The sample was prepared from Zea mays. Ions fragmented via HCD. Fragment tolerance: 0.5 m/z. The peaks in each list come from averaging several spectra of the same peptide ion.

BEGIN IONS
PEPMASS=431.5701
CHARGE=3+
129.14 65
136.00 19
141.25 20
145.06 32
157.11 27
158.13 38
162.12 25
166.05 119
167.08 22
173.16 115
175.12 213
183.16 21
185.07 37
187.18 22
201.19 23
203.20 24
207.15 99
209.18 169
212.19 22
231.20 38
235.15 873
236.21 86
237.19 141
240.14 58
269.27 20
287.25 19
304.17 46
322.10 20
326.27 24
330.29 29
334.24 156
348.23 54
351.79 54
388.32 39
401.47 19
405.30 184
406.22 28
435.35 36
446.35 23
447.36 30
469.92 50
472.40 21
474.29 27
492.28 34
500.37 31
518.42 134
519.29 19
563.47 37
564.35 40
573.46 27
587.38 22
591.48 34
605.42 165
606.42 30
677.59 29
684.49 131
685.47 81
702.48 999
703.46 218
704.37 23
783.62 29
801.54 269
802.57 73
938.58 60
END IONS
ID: GSLPHVPSLTER
ID confidence: 0.99
Other possibilities: -
Formula: C56H93N17O18
Bond coverage: 9 of 11
Annotation: 175.12 [y1]; 304.17 [y2]; 405.30 [y3]; 203.20 [y3^2]; 518.42 [y4]; 605.42 [y5]; 702.48 [y6]; 351.79 [y6^2]; 801.54 [y7]; 938.58 [y8]; 469.92 [y8^2]; 145.06 [b2]; 492.28 [b5]; 591.48 [b6]; 158.13 [y1-NH3]; 500.37 [y4-H2O]; 587.38 [y5-H2O]; 684.49 [y6-H2O]; 474.29 [b5-H2O]; 406.22 [y3 M+1]; 519.29 [y4 M+1]; 606.42 [y5 M+1]; 703.46 [y6 M+1]; 802.57 [y7 M+1]